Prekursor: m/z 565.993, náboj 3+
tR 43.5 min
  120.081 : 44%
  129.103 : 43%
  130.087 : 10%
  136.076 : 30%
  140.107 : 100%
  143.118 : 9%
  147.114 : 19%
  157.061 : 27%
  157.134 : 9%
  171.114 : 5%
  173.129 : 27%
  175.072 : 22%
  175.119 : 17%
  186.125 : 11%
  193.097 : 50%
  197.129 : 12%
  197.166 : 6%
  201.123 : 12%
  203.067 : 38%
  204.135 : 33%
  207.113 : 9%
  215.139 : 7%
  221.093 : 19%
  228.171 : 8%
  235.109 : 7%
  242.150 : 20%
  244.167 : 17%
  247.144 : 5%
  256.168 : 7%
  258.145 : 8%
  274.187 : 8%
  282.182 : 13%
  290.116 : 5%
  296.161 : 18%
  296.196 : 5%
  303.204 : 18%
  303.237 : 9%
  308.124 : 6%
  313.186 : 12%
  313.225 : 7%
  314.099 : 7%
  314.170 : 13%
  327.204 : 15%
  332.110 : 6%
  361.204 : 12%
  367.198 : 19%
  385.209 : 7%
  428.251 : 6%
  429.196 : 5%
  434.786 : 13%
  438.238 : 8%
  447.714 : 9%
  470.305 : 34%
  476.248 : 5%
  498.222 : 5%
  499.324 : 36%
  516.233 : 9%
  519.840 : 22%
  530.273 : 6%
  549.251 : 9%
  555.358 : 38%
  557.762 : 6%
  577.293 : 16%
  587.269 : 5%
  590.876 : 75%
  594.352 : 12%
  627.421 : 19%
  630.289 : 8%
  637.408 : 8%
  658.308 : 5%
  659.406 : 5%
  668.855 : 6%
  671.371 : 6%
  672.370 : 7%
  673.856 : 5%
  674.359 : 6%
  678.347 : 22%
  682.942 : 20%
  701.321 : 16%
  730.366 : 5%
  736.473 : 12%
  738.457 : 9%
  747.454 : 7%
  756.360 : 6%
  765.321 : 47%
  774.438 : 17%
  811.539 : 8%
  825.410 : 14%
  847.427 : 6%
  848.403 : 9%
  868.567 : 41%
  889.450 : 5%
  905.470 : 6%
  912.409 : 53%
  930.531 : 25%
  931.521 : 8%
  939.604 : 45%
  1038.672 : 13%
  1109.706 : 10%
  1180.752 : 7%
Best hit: SDEK[Propionyl]AAVAGK[Propionyl]KPVVGK (90%)
Modifications: propionylation on K4 and propionylation on K10
Elemental formula: C75H130N20O24
Intensity explained: 44%
Cleavages seen: 13 of 15
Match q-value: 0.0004
Protein match: Large ribosomal subunit protein uL4 (RPL4, P36578)
Position in protein: 365-380
Organism: Homo sapiens
Stretches of unproven order: S1-D2, P12-V13
Ion assignments:
- 129.103: y1-H2O
- 130.087: y1-NH3
- 147.114: y1
- 175.072: a2
- 186.125: y2-H2O
- 203.067: b2
- 204.135: y2
- 242.150: int. AAV
- 256.168: int. VVG
- 296.196: int. PVV
- 303.204: y3
- 313.186: int. AGK[Propionyl]
- 314.099: b3-H2O
- 327.204: int. K[Propionyl]AA
- 332.110: b3
- 367.198: int. EK[Propionyl]A-H2O
- 385.209: int. EK[Propionyl]A
- 434.786: y8 2+
- 470.305: y9 2+
- 498.222: b4-H2O
- 499.324: y5
- 516.233: b4
- 519.840: y10 2+
- 555.358: y11 2+
- 587.269: b5
- 590.876: y12 2+
- 627.421: y6
- 658.308: b6
- 682.942: y13 2+
- 738.457: y14-H2O 2+
- 747.454: y14 2+
- 811.539: y7
- 868.567: y8
- 939.604: y9
- 1038.672: y10
- 1109.706: y11
- 1180.752: y12

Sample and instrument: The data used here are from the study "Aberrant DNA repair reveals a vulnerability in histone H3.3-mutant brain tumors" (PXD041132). The specimen is from Homo sapiens. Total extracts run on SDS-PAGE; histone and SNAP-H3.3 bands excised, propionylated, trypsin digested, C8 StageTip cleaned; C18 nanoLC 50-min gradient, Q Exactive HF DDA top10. The sample: strain: U2OS; material: cells (histone gel bands from total extract). The enzyme used for digestion was trypsin. Instrument: Q Exactive HF, HCD.